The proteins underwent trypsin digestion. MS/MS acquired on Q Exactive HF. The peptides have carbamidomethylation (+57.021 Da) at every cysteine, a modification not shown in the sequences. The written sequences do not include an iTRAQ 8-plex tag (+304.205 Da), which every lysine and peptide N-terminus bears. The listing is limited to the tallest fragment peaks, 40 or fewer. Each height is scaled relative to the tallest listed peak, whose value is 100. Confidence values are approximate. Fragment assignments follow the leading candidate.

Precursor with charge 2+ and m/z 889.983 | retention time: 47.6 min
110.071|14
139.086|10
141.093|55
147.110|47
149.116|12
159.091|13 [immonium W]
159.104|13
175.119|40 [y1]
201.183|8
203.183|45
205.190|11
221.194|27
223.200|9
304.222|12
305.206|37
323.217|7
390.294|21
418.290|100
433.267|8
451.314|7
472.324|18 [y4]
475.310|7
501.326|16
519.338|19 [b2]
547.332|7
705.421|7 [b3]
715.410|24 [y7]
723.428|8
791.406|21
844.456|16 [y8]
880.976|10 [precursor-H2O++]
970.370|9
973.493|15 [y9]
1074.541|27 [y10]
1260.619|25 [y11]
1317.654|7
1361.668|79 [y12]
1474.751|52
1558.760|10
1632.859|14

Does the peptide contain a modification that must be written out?
Negative.

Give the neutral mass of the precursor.
M = (m/z − 1.00728) × 2 = 1777.951 Da.

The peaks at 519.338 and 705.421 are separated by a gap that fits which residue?
Difference 186.083, in line with tryptophan (W) (residue mass 186.079).

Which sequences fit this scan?
ITWTEEGGEAILR
P(correct): 0.99

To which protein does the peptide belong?
Putative vanin-like protein 1 (C7M84_010295, A0A3R7Q8P6), residues 63 to 75.

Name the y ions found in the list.
y1, y4, y7, y8, y9, y10, y11 and y12.

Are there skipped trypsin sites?
No.

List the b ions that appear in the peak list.
b2 and b3.